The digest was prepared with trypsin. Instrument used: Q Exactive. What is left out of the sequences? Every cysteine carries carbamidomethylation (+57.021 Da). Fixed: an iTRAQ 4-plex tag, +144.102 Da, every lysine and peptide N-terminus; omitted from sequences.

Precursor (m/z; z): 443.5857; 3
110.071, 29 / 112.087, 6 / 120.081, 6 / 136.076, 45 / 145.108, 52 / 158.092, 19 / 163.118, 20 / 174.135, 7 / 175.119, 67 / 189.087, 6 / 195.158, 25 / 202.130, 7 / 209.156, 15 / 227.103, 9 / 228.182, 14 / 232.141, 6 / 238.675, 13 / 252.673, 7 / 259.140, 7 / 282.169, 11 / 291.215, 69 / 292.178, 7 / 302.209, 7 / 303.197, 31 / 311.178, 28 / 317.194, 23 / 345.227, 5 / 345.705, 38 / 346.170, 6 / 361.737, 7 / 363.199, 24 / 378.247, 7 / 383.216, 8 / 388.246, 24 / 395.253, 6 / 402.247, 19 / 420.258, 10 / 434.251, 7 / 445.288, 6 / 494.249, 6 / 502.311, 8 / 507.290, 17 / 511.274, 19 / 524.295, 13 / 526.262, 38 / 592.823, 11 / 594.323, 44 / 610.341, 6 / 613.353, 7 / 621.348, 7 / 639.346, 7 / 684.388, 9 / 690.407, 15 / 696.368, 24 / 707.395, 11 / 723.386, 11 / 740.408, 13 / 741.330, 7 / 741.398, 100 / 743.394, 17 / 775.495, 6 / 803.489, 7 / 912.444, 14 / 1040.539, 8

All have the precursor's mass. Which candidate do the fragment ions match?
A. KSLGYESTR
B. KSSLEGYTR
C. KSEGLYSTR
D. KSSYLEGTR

C, sequence KSEGLYSTR. The b and y ion matches total 5 for A, 4 for B, 13 for C and 4 for D.

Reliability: almost certain
Matched peaks:
mz,ion
175.119,y1
145.108,tag ion
136.076,immonium Y
526.262,y4
345.705,b4²⁺
696.368,y6
363.199,y3
317.194,b3²⁺
158.092,y1-NH3
402.247,b5²⁺
690.407,b4
209.156,b1²⁺
912.444,y8
639.346,y5
252.673,b2²⁺
259.140,y2-NH3
803.489,b5
112.087,immonium R-NH3
346.170,y3-NH3
775.495,a5